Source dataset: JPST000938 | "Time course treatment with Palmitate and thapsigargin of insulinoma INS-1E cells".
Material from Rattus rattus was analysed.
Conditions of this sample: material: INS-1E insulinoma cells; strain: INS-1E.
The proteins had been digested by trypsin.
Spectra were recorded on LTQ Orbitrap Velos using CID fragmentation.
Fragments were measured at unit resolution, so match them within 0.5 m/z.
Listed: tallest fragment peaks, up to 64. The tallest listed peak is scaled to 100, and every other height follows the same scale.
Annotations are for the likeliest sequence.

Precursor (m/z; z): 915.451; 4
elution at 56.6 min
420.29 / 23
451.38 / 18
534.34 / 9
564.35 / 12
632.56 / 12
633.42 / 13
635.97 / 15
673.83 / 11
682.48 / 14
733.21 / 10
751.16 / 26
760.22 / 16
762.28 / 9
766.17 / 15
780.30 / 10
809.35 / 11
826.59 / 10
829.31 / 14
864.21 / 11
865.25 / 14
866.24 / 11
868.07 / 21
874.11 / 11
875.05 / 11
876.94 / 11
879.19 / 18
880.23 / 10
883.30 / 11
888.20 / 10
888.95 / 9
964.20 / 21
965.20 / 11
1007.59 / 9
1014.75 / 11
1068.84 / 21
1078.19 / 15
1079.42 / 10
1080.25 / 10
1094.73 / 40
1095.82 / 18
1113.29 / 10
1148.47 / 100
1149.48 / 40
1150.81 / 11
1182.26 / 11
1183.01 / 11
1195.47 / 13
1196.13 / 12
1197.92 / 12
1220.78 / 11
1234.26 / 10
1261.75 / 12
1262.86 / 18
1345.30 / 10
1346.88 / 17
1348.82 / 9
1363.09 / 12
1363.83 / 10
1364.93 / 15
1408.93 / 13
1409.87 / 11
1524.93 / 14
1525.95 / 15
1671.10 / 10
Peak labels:
876.94,y12++
1014.75,y14++ +FE
1148.47,y17++ +PGL
1197.92,y18++ +V
780.30,b4+
964.20,b6+ +LA
1078.19,b7+ +N
1524.93,b25++
865.25,a5+
1262.86,y19++ or b21-H2O++
965.20,b6+ isotope
Proposed peptides:
1) (itraq8)-M(ox)NTLLANGEVPGLFEGDEYATLM(diox)TQC(cam)K(itraq8) (35%)
Measured neutral mass: 3657.775 Da